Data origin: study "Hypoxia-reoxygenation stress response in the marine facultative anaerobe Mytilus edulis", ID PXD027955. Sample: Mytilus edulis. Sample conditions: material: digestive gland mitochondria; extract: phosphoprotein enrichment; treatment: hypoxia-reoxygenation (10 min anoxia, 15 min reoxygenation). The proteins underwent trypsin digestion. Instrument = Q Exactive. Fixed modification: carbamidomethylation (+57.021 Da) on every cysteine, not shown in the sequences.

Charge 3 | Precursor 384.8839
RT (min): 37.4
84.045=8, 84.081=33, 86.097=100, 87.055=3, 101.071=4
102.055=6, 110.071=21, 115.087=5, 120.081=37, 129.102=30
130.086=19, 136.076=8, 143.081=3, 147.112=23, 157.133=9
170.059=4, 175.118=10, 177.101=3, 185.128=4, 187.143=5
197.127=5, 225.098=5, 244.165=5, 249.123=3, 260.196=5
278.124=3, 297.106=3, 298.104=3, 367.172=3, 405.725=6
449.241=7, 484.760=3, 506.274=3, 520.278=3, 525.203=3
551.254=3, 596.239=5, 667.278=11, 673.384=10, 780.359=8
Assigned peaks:
147.112  y1 +K
260.196  y2 +I
187.143  y3++ +L
673.384  y6 +AND
405.725  y7++ +H
449.241  y8++ +S
484.760  y9++ +A
520.278  y10++ +A
185.128  b2 +LA
780.359  b8
129.102  y1-H2O
130.086  y1-NH3
157.133  a2
115.087  internal AA-CO
143.081  internal AA
225.098  internal SH
367.172  internal AASH
84.081  imm. K-NH3
86.097  imm. L/I
87.055  imm. N
110.071  imm. H
Peptide: LAASHANDLIK, 0.99
Calculated mass: 1151.6299 Da; Precursor error: -0.0 ppm; Intensity explained: 71%; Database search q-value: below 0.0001; Organism: Mytilus edulis; Order taken from the database: A6-D8